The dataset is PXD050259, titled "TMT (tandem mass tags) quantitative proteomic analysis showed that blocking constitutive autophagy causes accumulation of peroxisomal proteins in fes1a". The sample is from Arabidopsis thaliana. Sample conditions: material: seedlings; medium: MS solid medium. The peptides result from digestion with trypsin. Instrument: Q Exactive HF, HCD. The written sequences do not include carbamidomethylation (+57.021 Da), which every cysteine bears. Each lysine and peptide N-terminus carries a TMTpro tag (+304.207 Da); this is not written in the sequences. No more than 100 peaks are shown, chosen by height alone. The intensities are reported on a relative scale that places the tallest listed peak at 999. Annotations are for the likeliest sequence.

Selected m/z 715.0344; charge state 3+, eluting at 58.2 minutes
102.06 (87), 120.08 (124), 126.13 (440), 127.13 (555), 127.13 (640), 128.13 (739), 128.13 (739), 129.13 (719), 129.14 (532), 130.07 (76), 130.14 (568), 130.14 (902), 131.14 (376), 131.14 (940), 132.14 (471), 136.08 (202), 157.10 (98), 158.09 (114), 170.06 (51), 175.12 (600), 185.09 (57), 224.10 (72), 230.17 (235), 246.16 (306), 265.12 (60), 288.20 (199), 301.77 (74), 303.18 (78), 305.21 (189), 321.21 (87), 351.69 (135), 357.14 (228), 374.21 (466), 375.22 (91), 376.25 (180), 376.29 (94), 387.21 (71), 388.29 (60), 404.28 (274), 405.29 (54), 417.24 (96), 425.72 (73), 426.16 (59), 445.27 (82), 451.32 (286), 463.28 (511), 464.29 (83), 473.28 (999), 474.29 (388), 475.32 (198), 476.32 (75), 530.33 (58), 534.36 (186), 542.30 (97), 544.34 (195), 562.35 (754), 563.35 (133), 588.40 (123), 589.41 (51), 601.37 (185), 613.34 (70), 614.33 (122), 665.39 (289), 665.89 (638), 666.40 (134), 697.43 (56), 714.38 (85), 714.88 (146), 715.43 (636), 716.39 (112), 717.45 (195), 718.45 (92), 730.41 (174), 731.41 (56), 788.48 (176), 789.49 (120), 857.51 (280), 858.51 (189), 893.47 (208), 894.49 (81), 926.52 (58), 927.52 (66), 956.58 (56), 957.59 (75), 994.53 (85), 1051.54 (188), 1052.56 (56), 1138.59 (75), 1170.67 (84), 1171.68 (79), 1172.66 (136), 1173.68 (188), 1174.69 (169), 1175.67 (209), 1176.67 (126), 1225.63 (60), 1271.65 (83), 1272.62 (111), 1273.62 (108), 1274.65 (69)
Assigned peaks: 175.12 y1 +R; 288.20 y2 +L; 417.24 y3 +E; 530.33 y4 +I; 601.37 y5 +A; 730.41 y6 +E; 893.47 y7 +Y; 1051.54 y9 +GT; 376.25 b1 +A; 463.28 b2 +S; 562.35 b3 +V; 158.09 y1-17; 445.27 b2-18; 544.34 b3-18; 534.36 a3; 357.14 internal PSGD; 102.06 imm(E); 136.08 imm(Y); 305.21 whole tag; 126.13 reporter; 127.13 reporter; 127.13 reporter; 128.13 reporter; 128.13 reporter; 129.13 reporter; 129.14 reporter; 130.14 reporter; 130.14 reporter; 131.14 reporter; 131.14 reporter; 132.14 reporter; 464.29 b2+i; 563.35 b3+i; 731.41 y6+i
Top candidate: ASVPSGDSSGTYEAIELR - firm
Modifications: only the fixed ones
Calculated mass: 2142.0765 Da
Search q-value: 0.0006